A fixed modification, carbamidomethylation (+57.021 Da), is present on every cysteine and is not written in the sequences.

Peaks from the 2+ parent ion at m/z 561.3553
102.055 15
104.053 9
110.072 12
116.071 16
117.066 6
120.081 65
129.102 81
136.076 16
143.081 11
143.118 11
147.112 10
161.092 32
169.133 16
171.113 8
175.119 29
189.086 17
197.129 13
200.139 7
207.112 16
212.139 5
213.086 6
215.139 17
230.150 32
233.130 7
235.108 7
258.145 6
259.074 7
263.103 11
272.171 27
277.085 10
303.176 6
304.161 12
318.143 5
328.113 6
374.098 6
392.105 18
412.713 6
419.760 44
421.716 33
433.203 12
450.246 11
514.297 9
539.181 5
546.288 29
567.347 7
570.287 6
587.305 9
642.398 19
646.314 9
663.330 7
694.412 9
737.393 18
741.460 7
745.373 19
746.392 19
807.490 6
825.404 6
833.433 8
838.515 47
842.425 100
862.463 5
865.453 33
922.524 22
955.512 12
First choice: LGIPVKLEPR
Probability: 0.99
Modifications: none; Matched intensity: 20%; Backbone bonds with an ion: 7 of 9; From protein: Basement membrane-specific heparan sulfate proteoglycan core protein (Hspg2, Q05793); Location: 2471-2480; Order taken from the database: L1-G2, L7-E8
Identified fragments: Imm-E 102.055; a2 143.118; b2 171.113; y1 175.119; y2 272.171; y7++ 419.760; y4 514.297; y5 642.398; y6 741.460; y7 838.515

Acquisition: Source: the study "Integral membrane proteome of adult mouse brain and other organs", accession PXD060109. The origin of the sample is Mus musculus. Conditions of this sample: genotype: wild type; material: bladder; extract: integral membrane fraction (carbonate-extracted); time: adult. Proteins were cut into peptides with trypsin.